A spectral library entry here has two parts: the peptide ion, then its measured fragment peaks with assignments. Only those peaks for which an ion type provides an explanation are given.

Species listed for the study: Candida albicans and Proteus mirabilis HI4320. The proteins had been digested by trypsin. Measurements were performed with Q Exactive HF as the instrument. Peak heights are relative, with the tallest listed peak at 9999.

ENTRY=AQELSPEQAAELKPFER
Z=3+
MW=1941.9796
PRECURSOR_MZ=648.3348
#mz	intensity	annotation
120.081	2383	immonium F
157.098	1063	SP-CO internal
172.107	756	a2
173.128	889	LS-CO internal
175.119	3022	y1
183.076	6513	b2-NH3
185.092	1249	SP internal
199.107	2192	PE-CO internal
200.103	9921	b2
201.086	540	AE internal
201.123	729	LS internal
215.139	2076	EL-CO internal
225.123	837	EL-H2O internal
227.102	4043	PE internal
240.097	1269	QE-H2O internal
242.186	517	LK internal
243.133	720	EL internal
258.108	1550	QE internal
272.123	554	AAE internal
287.133	489	y2-NH3
296.124	889	SPE-H2O internal
311.135	828	b3-H2O
312.117	1449	b3-NH3
314.134	1286	SPE internal
329.145	3886	b3
355.161	4680	PEQ internal
426.199	1556	PEQA internal
442.194	781	SPEQ internal
497.236	628	PEQAA internal
531.256	1100	y4-NH3
548.282	9999	y4
626.279	959	PEQAAE internal
659.348	590	y11 2+
676.376	3916	y5
707.866	1210	y12 2+
751.385	715	y13 2+
789.460	3733	y6
918.504	3159	y7
989.540	5248	y8
1060.578	4638	y9
1171.600	724	y10-NH3
1188.635	1844	y10
1317.681	1098	y11
1414.735	1097	y12
Match probability: 99%

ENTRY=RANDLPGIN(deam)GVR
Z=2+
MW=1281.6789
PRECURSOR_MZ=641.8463
#mz	intensity	annotation
129.102	1854	GV-CO internal
157.096	1041	GV internal
157.108	610	y1-H2O
158.092	1278	y1-NH3
175.118	5815	y1
331.208	9999	y3
428.226	688	y4-H2O
429.207	841	y4-NH3
440.186	2522	b4-NH3
446.234	2207	y4
457.214	5268	b4
553.276	701	b5-NH3
570.297	1255	b5
713.394	1193	y7
724.372	1058	b7
826.476	2319	y8
941.499	2744	y9
952.486	2597	b9
Match probability: 99%

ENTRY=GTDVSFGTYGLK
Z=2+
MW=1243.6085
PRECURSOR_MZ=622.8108
#mz	intensity	annotation
120.081	2361	immonium F
129.102	3679	y1-H2O
130.086	2805	y1-NH3
131.082	2673	a2
136.076	2610	immonium Y
141.066	9477	b2-H2O
143.118	711	GL-CO internal
147.113	4719	y1
159.077	1996	b2
169.098	975	VS-H2O internal
171.113	716	GL internal
187.108	7099	VS internal
193.097	1966	YG-CO internal
199.072	1255	TD-H2O internal
207.113	1797	SF-CO internal
215.103	837	DV internal
217.082	1051	TD internal
221.092	1300	YG internal
235.109	1077	SF internal
256.093	9999	b3-H2O
260.196	1451	y2
274.103	4812	b3
284.126	909	DVS-H2O internal
302.135	710	DVS internal
317.219	5190	y3
322.140	678	GTY internal
379.161	876	GTYG internal
393.177	709	SFGT internal
480.283	3449	y4
638.351	4487	y6
785.418	2820	y7
872.452	6342	y8
971.521	978	y9
Match probability: 99%

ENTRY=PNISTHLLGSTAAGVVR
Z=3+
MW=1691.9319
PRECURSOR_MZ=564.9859
#mz	intensity	annotation
158.093	1522	y1-NH3
173.129	1345	IS-CO internal
175.119	5698	y1
183.111	1063	IS-H2O internal
184.108	1472	a2
200.139	1754	NI-CO internal
201.123	990	IS internal
212.103	7299	b2
223.154	920	HL-CO internal
228.135	1695	NI internal
239.114	1360	TH internal
251.150	2143	HL internal
257.160	1881	y2-NH3
308.135	953	STH-H2O internal
325.187	1961	b3
325.666	1245	b6 2+
326.147	1839	STH internal
352.199	865	THL internal
412.221	864	b4
430.278	3064	y4
439.229	2020	ISTH internal
495.258	859	b5-H2O
501.316	5283	y5
513.269	1031	b5
572.353	3679	y6
622.333	1312	a6
632.314	1323	b6-H2O
650.325	3305	b6
673.396	1979	y7
760.431	2054	y8
817.453	9999	y9
930.538	7548	y10
1043.626	2319	y11
Match probability: 99%

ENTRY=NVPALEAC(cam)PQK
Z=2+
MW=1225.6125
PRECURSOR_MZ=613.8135
#mz	intensity	annotation
129.102	3069	y1-H2O
130.086	2098	y1-NH3
133.043	1306	immonium C(cam)
147.113	1770	y1
186.124	9999	a2
214.120	1444	b2
282.182	1139	PAL internal
372.225	6557	y3
532.254	2462	y4
603.292	1283	y5
642.290	998	PALEAC(cam) internal
732.334	2236	y6
845.417	1816	y7
916.456	2617	y8
1013.507	1973	y9
Match probability: 99%